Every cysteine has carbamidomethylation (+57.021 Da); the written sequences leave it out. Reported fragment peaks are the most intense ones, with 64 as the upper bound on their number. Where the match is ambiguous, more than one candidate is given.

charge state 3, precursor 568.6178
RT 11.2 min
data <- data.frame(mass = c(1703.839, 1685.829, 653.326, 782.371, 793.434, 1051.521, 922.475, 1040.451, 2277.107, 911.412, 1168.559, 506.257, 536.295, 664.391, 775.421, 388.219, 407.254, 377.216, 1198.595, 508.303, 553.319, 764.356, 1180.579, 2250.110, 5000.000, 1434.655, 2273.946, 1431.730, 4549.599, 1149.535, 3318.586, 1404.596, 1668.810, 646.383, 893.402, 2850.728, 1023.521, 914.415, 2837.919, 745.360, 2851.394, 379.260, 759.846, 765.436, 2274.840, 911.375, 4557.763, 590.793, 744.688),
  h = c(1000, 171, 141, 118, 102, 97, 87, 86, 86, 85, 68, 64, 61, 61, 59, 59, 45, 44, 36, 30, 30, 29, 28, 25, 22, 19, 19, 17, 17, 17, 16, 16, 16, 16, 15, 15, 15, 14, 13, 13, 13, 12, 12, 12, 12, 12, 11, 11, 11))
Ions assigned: 377.22 [y3+], 379.26 [a3+], 388.22 [b6-H2O++], 407.25 [b3+], 506.26 [y4+], 508.30 [a4+], 536.30 [b4+], 590.79 [b9-H2O++], 646.38 [b5-H2O+], 653.33 [y5+], 664.39 [b5+], 764.36 [y6-H2O+], 765.44 [a6+], 775.42 [b6-H2O+], 782.37 [y6+], 793.43 [b6+], 893.40 [y7-H2O+], 911.41 [y7+], 922.48 [b7+], 1023.52 [a8+], 1040.45 [y8+], 1051.52 [b8+], 1168.56 [y9+], 1180.58 [b9-H2O+], 1198.60 [b9+], 1434.66 [y11+], 1703.84 [precursor+]
Putative IDs: {"RIHEKEEEFETTR": "near certain, 99%"}
Modifications: none | Molecular formula: C72H114N22O26 | Mass error: +2.4 ppm | Share of listed intensity explained: 81% | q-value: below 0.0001 | Observed mass: 1702.832 Da | Order not fixed by the main ion series: R1-I2, T11-R13

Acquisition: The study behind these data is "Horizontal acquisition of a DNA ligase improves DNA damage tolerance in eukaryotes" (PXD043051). Sampled organism(s): Adineta vaga. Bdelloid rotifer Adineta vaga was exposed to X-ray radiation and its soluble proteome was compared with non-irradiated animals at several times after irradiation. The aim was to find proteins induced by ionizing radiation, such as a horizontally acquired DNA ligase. Sample conditions: material: whole animal soluble protein extract. Digested with trypsin. Spectra were acquired on timsTOF Pro.